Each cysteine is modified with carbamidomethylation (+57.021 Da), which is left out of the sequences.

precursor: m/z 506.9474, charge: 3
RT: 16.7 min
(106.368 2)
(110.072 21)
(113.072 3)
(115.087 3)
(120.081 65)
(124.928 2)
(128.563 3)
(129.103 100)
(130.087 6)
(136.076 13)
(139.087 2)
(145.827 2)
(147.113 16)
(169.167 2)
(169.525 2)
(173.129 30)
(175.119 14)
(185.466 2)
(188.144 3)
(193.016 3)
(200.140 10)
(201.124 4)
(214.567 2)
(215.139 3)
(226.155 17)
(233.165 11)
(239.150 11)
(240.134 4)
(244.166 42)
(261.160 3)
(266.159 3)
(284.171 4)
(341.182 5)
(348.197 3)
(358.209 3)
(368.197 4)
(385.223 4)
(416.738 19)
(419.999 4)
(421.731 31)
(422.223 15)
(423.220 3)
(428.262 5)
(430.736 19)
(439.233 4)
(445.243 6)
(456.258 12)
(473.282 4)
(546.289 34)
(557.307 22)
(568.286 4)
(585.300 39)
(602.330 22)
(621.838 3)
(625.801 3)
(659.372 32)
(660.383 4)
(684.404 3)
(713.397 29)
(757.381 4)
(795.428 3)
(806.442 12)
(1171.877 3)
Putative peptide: VREAEKFLTSNPK (high, 99%)
Molecular formula: C67H111N19O21
Calculated mass: 1517.8202 Da
Mass error: +0.1 ppm
Bonds covered: 10 of 12
Residues the ladder does not order: V1-E3
Fragment assignments:
120.081: immonium F
129.103: y1-H2O
130.087: y1-NH3
147.113: y1
215.139: int. LT
226.155: y2-H2O
233.165: int. FL-CO
239.150: b2-NH3
244.166: y2
261.160: int. FL
341.182: y3-NH3
348.197: b6-H2O²⁺
358.209: y3
368.197: b3-NH3
385.223: b3
421.731: b7-H2O²⁺
422.223: b7-NH3²⁺
428.262: a4
430.736: b7²⁺
439.233: b4-NH3
445.243: y4
456.258: b4
546.289: y5
557.307: a5
585.300: b5
659.372: y6
713.397: b6
806.442: y7

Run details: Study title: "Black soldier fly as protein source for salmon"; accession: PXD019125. Material from Salmo salar was analysed. Skin mucus soluble protein (20 µg in PBS, pH 8 with ammonium bicarbonate) digested with trypsin overnight; nanoLC (Ultimate 3000) coupled to Q Exactive LC-MS/MS; MaxQuant label-free (MaxLFQ) quantification against salmon proteome. The peptides come from proteins digested with trypsin. These are HCD spectra acquired on Q Exactive.